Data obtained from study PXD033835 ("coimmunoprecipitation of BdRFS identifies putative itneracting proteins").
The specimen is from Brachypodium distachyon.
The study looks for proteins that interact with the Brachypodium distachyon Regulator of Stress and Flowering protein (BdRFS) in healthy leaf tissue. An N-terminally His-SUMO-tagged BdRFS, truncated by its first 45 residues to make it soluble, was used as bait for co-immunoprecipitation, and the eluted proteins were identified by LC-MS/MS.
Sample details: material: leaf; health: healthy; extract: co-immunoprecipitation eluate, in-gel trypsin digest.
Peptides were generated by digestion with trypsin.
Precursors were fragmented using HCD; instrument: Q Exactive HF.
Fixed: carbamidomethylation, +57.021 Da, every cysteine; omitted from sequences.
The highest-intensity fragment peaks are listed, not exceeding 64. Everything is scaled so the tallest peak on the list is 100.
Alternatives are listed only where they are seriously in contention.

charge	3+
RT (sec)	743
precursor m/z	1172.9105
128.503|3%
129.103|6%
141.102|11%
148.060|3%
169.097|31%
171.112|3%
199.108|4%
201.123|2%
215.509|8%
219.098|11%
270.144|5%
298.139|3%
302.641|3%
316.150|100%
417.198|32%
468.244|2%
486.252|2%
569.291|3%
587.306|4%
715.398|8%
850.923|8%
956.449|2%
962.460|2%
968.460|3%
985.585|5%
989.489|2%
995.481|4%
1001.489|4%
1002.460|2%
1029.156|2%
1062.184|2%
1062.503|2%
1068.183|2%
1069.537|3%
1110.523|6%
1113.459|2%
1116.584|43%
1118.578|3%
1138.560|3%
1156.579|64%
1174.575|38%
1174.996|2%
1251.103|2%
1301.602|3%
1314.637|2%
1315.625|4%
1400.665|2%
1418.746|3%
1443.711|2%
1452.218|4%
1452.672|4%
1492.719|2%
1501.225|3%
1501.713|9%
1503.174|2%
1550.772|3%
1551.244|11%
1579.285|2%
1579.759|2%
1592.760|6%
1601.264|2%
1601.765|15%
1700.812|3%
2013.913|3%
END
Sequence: LGVSETKPQESSAKEEPTDAGKETETTAVVTPAE
How sure: high, 90%
Molecular formula: C147H242N38O61; Theoretical neutral mass: 3515.7003 Da; Precursor mass error: +2.7 ppm; Explained intensity: 64%; Species: Brachypodium distachyon; Precursor neutral mass: 3515.710 Da; Order not shown by the fragments: L1-G2, V3-E5, P8-E10, S12-A13, K14-E16, P17-E23, T24-V29
Peak labels:
148.060 y1+
219.098 y2+
316.150 y3+
417.198 y4+
1118.578 y11+
171.112 b2+
486.252 b5+
587.306 b6+
715.398 b7+
1069.537 b10+
1156.579 b11+
1314.637 b13+
1700.812 b16+
850.923 b16++
1501.225 b29++
1550.772 b30++
1601.264 b31++
298.139 y3-H2O+
1601.765 y16-NH3+
468.244 b5-H2O+
569.291 b6-H2O+
1138.560 b11-H2O+
1062.503 b21-H2O++
1492.719 b29-NH3++
1592.760 b31-NH3++
141.102 int(PA-CO)
169.097 int(PA)
199.108 int(PT)
201.123 int(VT)
270.144 int(TPA)